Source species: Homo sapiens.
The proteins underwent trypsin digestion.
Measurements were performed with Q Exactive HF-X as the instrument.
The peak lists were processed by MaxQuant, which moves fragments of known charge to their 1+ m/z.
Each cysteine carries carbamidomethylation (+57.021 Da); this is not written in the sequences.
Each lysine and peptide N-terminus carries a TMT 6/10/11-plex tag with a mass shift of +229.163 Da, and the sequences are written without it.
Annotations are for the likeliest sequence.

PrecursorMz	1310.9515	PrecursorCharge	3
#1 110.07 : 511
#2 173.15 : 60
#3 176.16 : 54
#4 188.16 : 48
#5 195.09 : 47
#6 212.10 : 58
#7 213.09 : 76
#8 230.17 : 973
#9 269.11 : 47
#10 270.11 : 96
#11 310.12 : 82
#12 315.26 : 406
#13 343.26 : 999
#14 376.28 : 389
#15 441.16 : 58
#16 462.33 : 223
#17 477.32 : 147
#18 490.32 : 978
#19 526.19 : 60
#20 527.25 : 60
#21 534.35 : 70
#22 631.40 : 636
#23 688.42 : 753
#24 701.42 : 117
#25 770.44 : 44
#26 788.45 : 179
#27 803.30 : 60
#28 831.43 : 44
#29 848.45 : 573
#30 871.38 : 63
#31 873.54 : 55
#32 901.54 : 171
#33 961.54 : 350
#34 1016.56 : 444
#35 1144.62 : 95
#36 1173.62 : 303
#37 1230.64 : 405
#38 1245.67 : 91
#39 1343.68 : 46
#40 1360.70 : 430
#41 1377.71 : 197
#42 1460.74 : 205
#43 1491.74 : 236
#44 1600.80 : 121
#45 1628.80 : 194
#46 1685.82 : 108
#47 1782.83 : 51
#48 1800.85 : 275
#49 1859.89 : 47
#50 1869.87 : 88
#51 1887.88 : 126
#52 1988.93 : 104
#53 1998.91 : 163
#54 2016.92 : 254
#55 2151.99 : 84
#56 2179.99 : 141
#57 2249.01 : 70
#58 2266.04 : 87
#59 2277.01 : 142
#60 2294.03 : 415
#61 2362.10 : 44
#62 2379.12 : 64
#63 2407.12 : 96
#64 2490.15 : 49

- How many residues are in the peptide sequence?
  The peptide has 31 residues.

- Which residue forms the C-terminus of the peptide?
  K, lysine.

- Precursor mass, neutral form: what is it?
  The neutral mass is 3929.833 Da, from (m/z − 1.00728) × 3.

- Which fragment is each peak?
  Imm-H = 110.07, int. HG = 195.09, int. PN = 212.10, int. PD = 213.09, whole tag = 230.17, int. MH = 269.11, int. GPD = 270.11, int. HGD = 310.12, a1 = 315.26, b1 = 343.26, y1 = 376.28, int. DMHG = 441.16, a2 = 462.33, y2 = 477.32, b2 = 490.32, int. PNSLD = 527.25, y3 = 534.35, y4 = 631.40, y5 = 688.42, b4 = 701.42, b5-H2O = 770.44, b5 = 788.45, y6-NH3 = 831.43, y6 = 848.45, a6 = 873.54, b6 = 901.54, y7 = 961.54, b7 = 1016.56, b8 = 1144.62, y9 = 1173.62, y10 = 1230.64, b9 = 1245.67, b10-NH3 = 1343.68, b10 = 1360.70, y11 = 1377.71, y12-CH4SO = 1460.74, b11 = 1491.74, a12 = 1600.80, b12 = 1628.80, b13 = 1685.82, b14-H2O = 1782.83, b14 = 1800.85, a15 = 1859.89, b15-H2O = 1869.87, b15 = 1887.88, a16 = 1988.93, b16-H2O = 1998.91, b16 = 2016.92, a17 = 2151.99, b17 = 2179.99, a18 = 2266.04, b18-NH3 = 2277.01, b18 = 2294.03, a19 = 2379.12, b19 = 2407.12, b20-CH4SO = 2490.15

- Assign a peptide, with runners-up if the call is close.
  1. LFPNSLDQTDMHGDSEYNIM(ox)FGPDICGPGTK, probability 99%

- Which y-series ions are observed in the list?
  y1, y2, y3, y4, y5, y6, y7, y9, y10 and y11.

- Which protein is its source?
  Calreticulin (CALR, P27797), residues 112 to 142.

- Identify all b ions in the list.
  b1, b2, b4, b5, b6, b7, b8, b9, b10, b11, b12, b13, b14, b15, b16, b17, b18 and b19.